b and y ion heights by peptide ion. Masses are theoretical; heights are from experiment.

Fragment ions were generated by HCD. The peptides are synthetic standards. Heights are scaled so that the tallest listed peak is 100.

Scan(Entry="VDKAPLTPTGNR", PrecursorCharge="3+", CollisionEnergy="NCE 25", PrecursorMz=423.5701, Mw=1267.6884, peaks={175.1190: (2, "y1"), 215.1026: (5, "b2"), 224.1192: (1, "y4++"), 256.1474: (3, "b5++"), 272.6455: (97, "y5++"), 289.1619: (1, "y2"), 312.6894: (3, "b6++"), 323.1694: (7, "y6++"), 343.1976: (2, "b3"), 346.1833: (14, "y3"), 363.2133: (10, "b7++"), 411.7396: (1, "b8++"), 414.2347: (6, "b4"), 428.2378: (1, "y8++"), 447.2310: (28, "y4"), 462.2635: (1, "b9++"), 463.7563: (1, "y9++"), 511.2875: (4, "b5"), 527.8038: (2, "y10++"), 544.2838: (100, "y5"), 585.3173: (3, "y11++"), 624.3715: (18, "b6"), 645.3315: (5, "y6"), 725.4192: (9, "b7"), 758.4155: (1, "y7"), 855.4683: (2, "y8"), 926.5054: (1, "y9")})

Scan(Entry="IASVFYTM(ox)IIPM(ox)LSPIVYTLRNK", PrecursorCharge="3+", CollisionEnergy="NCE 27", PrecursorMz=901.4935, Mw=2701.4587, peaks={185.1284: (23, "b2"), 261.1557: (4, "y2"), 272.1605: (21, "b3"), 371.2289: (6, "b4"), 447.2638: (7, "y7++"), 518.2973: (10, "b5"), 552.3322: (23, "y9++"), 595.8482: (6, "y10++"), 631.3886: (5, "y5"), 774.4343: (100, "y13++"), 794.4519: (15, "y6"), 830.9764: (35, "y14++"), 887.5184: (12, "y15++"), 893.5203: (7, "y7"), 961.0361: (16, "y16++"), 1011.5599: (46, "y17++"), 1042.5278: (6, "b9"), 1093.0916: (37, "y18++"), 1103.6571: (30, "y9"), 1155.6118: (13, "b10"), 1166.6259: (48, "y19++"), 1190.6892: (6, "y10"), 1259.6760: (12, "y21++"), 1547.8615: (35, "y13")})

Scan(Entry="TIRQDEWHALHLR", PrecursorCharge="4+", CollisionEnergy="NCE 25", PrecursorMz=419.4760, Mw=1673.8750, peaks={175.1190: (15, "y1"), 186.1237: (2, "b3++"), 213.1346: (7, "y3++"), 215.1390: (7, "b2"), 249.4855: (4, "y6+++"), 288.2030: (12, "y2"), 305.1952: (11, "y5++"), 307.6665: (4, "b5++"), 311.5120: (9, "y7+++"), 371.2401: (4, "b3"), 373.7246: (33, "y6++"), 425.2619: (17, "y3"), 466.7643: (32, "y7++"), 487.5884: (100, "y11+++"), 499.2987: (3, "b4"), 525.2831: (70, "y12+++"), 531.2856: (6, "y8++"), 533.7569: (7, "b8++"), 538.3460: (17, "y4"), 569.2755: (4, "b9++"), 588.7991: (6, "y9++"), 609.3831: (29, "y5"), 614.3256: (14, "b5"), 625.8174: (3, "b10++"), 743.3682: (14, "b6"), 746.4420: (4, "y6"), 929.4476: (4, "b7")})

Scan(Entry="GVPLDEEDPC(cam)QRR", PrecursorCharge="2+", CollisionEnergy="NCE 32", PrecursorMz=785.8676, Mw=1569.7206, peaks={175.1190: (13, "y1"), 254.1499: (4, "b3"), 416.1982: (5, "y6++"), 480.7194: (4, "y7++"), 545.2407: (61, "y8++"), 602.7542: (4, "y9++"), 698.8117: (4, "b12++"), 707.8226: (77, "y11++"), 716.3621: (100, "y5"), 740.3461: (5, "b7"), 831.3890: (7, "y6"), 855.3730: (12, "b8"), 1414.6379: (6, "y11")})